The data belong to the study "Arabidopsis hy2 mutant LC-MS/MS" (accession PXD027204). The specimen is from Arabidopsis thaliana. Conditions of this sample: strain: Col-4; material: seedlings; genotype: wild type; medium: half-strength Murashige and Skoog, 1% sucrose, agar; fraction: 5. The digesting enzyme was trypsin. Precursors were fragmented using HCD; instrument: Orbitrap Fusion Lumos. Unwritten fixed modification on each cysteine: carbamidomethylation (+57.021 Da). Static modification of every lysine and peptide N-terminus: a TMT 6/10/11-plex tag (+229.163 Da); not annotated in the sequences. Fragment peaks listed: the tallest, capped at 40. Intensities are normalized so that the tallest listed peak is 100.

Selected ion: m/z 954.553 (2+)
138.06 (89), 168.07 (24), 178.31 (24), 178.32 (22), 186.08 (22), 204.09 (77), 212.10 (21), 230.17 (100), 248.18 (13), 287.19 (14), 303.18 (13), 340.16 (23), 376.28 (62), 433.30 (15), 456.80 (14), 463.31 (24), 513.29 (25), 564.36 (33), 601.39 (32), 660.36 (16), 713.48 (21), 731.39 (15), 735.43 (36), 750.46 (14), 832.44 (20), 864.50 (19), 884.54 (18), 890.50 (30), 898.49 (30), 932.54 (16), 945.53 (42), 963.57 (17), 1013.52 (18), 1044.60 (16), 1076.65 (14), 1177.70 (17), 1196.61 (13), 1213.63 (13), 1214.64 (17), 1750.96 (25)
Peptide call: GPEFATIVNSVTSK, 0.90
Modified residues: only the fixed ones
Formula: C80[13C]8H144N18[15N]2O26
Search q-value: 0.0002
Organism: Arabidopsis thaliana
Order not fixed by the main ion series: P2-E3, S10-V11
Identified fragments:
138.06 89 n/a
168.07 24 n/a
178.31 24 n/a
178.32 22 n/a
186.08 22 n/a
204.09 77 n/a
212.10 21 n/a
230.17 100 whole tag
248.18 13 n/a
287.19 14 b(1)
303.18 13 n/a
340.16 23 n/a
376.28 62 y(1)
433.30 15 n/a
456.80 14 n/a
463.31 24 y(2)
513.29 25 b(3)
564.36 33 y(3)
601.39 32 n/a
660.36 16 b(4)
713.48 21 n/a
731.39 15 b(5)
735.43 36 n/a
750.46 14 y(5)
832.44 20 b(6)
864.50 19 y(6)
884.54 18 n/a
890.50 30 n/a
898.49 30 n/a
932.54 16 n/a
945.53 42 b(7)
963.57 17 y(7)
1013.52 18 n/a
1044.60 16 b(8)
1076.65 14 y(8)
1177.70 17 y(9)
1196.61 13 n/a
1213.63 13 n/a
1214.64 17 n/a
1750.96 25 n/a